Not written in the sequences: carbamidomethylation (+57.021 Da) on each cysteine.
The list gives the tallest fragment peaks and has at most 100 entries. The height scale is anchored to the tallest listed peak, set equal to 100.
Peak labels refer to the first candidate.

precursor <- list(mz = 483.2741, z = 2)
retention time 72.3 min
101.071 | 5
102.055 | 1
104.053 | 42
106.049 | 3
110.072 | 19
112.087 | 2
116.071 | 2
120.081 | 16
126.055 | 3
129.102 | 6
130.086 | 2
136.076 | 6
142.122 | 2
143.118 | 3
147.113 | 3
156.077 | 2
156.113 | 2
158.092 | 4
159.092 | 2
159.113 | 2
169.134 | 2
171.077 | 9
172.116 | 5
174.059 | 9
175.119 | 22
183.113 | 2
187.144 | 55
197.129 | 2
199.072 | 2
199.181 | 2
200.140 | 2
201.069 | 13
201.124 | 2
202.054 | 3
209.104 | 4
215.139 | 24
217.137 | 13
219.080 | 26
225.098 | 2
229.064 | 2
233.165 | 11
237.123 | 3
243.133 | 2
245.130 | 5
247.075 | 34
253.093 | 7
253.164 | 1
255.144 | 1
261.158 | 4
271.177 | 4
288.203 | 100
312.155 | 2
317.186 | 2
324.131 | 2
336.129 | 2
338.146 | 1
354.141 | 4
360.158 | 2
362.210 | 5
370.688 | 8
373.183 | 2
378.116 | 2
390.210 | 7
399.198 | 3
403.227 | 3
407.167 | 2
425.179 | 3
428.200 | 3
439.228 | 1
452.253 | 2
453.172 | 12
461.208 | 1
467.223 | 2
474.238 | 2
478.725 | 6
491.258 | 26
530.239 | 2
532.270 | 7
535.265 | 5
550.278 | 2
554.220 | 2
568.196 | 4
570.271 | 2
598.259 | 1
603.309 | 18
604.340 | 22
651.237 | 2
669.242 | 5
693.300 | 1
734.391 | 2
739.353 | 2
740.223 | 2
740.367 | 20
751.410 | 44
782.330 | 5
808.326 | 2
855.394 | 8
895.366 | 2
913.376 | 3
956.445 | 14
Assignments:
187.14 → a2
751.41 → y7
491.26 → y5
215.14 → b2
604.34 → y6
175.12 → y1
120.08 → imm(F)
390.21 → y4
362.21 → b3
158.09 → y1-NH3
197.13 → b2-H2O
734.39 → y7-NH3
112.09 → imm(R-NH3)
373.18 → y4-NH3
Sequence: TLFITGASR [0.99]
Modified residues: none; Elemental formula: C43H72N12O13; Precursor mass error: -0.6 ppm; Explained intensity: 30%; Cleavages seen: 5 of 8; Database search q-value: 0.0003; Order not fixed by the main ion series: T1-L2, G6-S8

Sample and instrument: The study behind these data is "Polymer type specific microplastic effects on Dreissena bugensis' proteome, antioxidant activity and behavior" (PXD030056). The specimen is from Dreissena rostriformis bugensis. Conditions of this sample: material: digestive gland. The peptides come from proteins digested with trypsin. The instrument was Q Exactive HF-X.